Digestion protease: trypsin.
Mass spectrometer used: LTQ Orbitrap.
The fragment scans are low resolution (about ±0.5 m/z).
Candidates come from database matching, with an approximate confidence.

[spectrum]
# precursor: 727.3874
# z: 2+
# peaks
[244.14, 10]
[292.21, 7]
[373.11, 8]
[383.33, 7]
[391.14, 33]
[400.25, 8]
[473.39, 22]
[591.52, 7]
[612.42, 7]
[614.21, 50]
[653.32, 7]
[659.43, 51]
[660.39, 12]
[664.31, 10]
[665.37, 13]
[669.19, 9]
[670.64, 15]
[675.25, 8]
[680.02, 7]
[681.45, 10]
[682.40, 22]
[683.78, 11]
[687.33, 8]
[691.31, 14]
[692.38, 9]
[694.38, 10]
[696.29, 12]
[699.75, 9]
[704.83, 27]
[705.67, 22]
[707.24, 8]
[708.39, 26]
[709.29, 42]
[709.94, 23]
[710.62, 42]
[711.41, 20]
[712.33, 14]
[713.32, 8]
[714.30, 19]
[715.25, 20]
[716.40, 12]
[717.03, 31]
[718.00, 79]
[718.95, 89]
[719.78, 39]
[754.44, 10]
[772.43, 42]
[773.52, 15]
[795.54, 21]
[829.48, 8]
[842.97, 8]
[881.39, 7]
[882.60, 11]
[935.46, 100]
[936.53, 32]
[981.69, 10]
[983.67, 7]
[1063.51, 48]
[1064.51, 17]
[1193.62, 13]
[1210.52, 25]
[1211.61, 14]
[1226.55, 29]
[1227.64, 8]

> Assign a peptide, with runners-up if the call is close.
NLYKYLGETQPK (confident, 99%)

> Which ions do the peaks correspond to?
244.14 y2+, 373.11 b3-H2O+, 391.14 b3+, 473.39 y4+, 614.21 y10++, 659.43 y6+, 660.39 y6+ isotope, 664.31 b5-H2O+, 665.37 b5-NH3+, 670.64 y11++, 682.40 b5+, 718.00 prec-H2O++, 754.44 y7-H2O+, 772.43 y7+, 773.52 y7+ isotope, 795.54 b6+, 935.46 y8+, 936.53 y8+ isotope, 981.69 b8+, 1063.51 y9+, 1193.62 b10-NH3+, 1210.52 b10+, 1211.61 b10+ isotope, 1226.55 y10+, 1227.64 y10+ isotope

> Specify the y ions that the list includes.
y2, y4, y6, y7, y8, y9, y10 and y11.

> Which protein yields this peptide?
Deoxynucleoside triphosphate triphosphohydrolase SAMHD1 (Samhd1, Q60710), residues 495 to 506.

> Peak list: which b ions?
b3, b5, b6, b8 and b10.

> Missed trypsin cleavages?
After K4; 1 in total.